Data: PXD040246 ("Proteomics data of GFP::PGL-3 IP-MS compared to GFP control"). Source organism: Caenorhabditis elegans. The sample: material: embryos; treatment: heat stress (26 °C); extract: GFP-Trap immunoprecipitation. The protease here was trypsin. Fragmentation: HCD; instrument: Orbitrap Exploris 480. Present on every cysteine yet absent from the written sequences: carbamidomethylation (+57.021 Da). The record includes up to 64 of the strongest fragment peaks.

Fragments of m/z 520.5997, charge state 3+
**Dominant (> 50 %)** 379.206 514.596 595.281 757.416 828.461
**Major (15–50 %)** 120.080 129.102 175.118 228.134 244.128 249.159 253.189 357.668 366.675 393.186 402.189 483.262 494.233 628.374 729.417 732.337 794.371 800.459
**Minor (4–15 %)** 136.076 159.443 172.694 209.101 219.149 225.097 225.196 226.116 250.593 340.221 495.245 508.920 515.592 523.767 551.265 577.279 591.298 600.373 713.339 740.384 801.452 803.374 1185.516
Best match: RITGSLEAHTN(+0.98)GFR (0.99)
Modified residues: deamidation on N11; Monoisotopic mass: 1558.7852 Da; Mass error: -5.1 ppm; Matched intensity: 69%; Protein: FACT complex subunit spt-16 (spt-16, Q9N5R9); Protein's organism: Caenorhabditis elegans; Precursor neutral mass: 1558.777 Da
Annotation: {"y1": 175.118, "y3": 379.206, "y4": 494.233, "y5": 595.281, "y6": 732.337, "y6++": 366.675, "y7": 803.374, "y7++": 402.189, "b6": 628.374, "b7": 757.416, "b8": 828.461, "b9++": 483.262, "b11++": 591.298, "y5-H2O": 577.279, "y6-H2O++": 357.668, "y7-H2O++": 393.186, "b7-NH3": 740.384, "a7": 729.417, "a8": 800.459, "parent-H2O+++": 514.596, "int(AH)": 209.101, "F immonium": 120.080}